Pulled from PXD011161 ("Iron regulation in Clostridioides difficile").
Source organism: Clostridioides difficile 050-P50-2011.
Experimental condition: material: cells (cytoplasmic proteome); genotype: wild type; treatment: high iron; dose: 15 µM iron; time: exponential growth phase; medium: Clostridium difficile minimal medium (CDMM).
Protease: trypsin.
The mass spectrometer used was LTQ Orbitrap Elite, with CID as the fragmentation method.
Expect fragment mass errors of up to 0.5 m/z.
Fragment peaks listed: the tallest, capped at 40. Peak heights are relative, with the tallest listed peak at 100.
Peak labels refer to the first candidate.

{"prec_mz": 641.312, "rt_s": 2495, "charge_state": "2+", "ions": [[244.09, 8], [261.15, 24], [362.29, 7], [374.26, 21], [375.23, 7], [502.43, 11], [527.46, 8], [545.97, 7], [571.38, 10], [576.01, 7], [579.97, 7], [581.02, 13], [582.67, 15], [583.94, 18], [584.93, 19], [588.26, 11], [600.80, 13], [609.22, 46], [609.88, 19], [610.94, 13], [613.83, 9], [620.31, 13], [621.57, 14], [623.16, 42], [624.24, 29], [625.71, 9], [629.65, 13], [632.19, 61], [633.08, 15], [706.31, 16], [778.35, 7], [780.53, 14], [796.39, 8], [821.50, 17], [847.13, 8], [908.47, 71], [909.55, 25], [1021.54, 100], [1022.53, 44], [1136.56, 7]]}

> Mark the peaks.
y6: 706.31
y7: 821.50
y8: 908.47
y9: 1021.54
y10^2: 584.93
y9-18^2: 502.43
y10-18^2: 576.01
y2 or b2: 261.15
b3 or y3: 374.26
prec-18^2: 632.19
y8 isotope: 909.55
y9 isotope: 1022.53

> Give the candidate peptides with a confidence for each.
1. LM[Oxidation]LSDANM[Oxidation]LNK: 0.99

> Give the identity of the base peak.
The ion y9 gives the peak at m/z 1021.54; it corresponds to the last 9 residues (LSDANMLNK), charge 1+.

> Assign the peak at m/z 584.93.
The ion at m/z 584.93 is y10^2, corresponding to the last 10 residues (MLSDANMLNK), charge 2+.

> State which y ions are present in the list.
y6, y7, y8, y9 and y10.